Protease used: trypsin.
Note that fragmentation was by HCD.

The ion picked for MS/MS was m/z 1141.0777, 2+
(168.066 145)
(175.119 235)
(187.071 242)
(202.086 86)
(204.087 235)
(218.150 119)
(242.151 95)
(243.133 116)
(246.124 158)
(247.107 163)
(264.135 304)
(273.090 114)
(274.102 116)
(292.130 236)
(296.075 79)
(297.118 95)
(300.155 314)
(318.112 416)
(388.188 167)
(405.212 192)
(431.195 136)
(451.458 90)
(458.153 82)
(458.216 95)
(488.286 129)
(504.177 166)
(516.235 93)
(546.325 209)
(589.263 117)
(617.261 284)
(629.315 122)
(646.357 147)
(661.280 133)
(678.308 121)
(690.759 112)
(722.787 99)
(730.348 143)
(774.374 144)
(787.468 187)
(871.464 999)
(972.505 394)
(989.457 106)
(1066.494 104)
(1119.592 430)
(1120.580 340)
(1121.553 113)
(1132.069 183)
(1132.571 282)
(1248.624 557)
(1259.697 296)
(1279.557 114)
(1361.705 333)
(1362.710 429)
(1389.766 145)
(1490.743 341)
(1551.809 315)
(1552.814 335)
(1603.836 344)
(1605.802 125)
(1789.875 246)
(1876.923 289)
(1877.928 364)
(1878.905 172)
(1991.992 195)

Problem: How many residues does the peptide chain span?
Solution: It contains 20 residues.

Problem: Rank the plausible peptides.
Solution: QYLSGELELEFTPQGTLAER
Match confidence: 99%
Also possible: none found

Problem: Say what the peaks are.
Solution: y(1) 175.119 | y(4) 488.286 | y(6) 646.357 | y(8) 871.464 | y(9) 972.505 | y(10) 1119.592 | y(11) 1248.624 | y(12) 1361.705 | y(13) 1490.743 | y(14) 1603.836 | y(16) 1789.875 | y(17) 1876.923 | b(2) 292.130 | b(3) 405.212 | b(6) 678.308 | y(6)-NH3 629.315 | b(3)-NH3 388.188 | b(6)-NH3 661.280 | b(7)-NH3 774.374 | a(2) 264.135 | p-H2O²⁺ 1132.069 | p-NH3²⁺ 1132.571 | internal GE 187.071 | internal EL 243.133 | internal SGE 274.102 | internal GEL 300.155 | y(12) iso1 1362.710 | y(17) iso1 1877.928

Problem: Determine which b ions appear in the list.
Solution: b2, b3 and b6.